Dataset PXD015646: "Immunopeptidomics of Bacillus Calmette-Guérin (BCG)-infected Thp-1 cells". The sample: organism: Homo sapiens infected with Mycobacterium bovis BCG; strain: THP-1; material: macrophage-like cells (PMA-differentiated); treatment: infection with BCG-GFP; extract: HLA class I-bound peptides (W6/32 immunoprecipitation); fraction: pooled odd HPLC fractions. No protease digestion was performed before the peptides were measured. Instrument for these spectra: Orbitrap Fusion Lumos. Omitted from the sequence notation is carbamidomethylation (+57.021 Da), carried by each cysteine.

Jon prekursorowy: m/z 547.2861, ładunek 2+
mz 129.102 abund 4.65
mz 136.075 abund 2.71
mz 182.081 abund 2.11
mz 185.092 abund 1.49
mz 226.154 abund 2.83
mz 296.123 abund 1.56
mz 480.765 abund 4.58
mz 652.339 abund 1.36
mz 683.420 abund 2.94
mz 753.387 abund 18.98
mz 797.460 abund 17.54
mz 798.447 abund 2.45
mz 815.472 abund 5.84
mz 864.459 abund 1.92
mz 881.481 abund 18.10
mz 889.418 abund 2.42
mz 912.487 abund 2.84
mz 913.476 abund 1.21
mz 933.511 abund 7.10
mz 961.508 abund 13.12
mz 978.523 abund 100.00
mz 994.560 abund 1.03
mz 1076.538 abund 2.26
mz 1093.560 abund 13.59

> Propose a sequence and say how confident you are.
{"DPKTRSLNY": "99%"}

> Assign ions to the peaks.
136.075 immonium Y | 182.081 y1 | 185.092 a2 | 226.154 PK internal | 296.123 y2 | 480.765 y8-H2O 2+ | 652.339 y5 | 683.420 PKTRSL internal | 753.387 y6 | 798.447 b7 | 864.459 y7-NH3 | 881.481 y7 | 912.487 b8 | 961.508 y8-NH3 | 1093.560 p